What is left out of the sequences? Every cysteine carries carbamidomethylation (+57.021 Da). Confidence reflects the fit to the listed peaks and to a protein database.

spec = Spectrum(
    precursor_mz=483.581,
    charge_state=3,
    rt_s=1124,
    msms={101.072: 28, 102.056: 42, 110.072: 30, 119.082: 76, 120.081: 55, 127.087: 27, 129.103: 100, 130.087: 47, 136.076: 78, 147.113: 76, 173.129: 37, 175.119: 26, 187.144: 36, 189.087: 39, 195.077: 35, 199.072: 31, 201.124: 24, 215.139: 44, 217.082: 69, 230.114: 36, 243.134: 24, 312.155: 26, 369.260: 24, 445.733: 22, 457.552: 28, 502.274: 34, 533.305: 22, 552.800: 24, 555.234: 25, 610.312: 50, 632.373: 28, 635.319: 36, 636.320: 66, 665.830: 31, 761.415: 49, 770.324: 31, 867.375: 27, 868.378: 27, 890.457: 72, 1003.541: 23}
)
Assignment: TQDTLEEVRTEK (almost certain)
Modifications: none | Theoretical neutral mass: 1447.7155 Da | Cleavages seen: 8 of 11 | Protein match: Myosin heavy chain, striated muscle-like isoform X1 (LOC116299520, A0A6P8IE54) | Stretches of unproven order: T1-Q2, R9-E11
Identified fragments: 101.07 is Q immonium, 102.06 is E immonium, 129.10 is y1-H2O+, 130.09 is y1-NH3+, 147.11 is y1+, 230.11 is b2+, 445.73 is y7++, 502.27 is y8++, 533.31 is y4+, 552.80 is y9++, 610.31 is y10++, 632.37 is y5+, 665.83 is y11-NH3++, 761.42 is y6+, 890.46 is y7+, 1003.54 is y8+

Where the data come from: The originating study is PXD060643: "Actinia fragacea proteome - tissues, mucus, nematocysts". The sample comes from Actinia fragacea. Proteolytic enzyme: trypsin. Fragmentation by HCD; spectra measured on Q Exactive HF.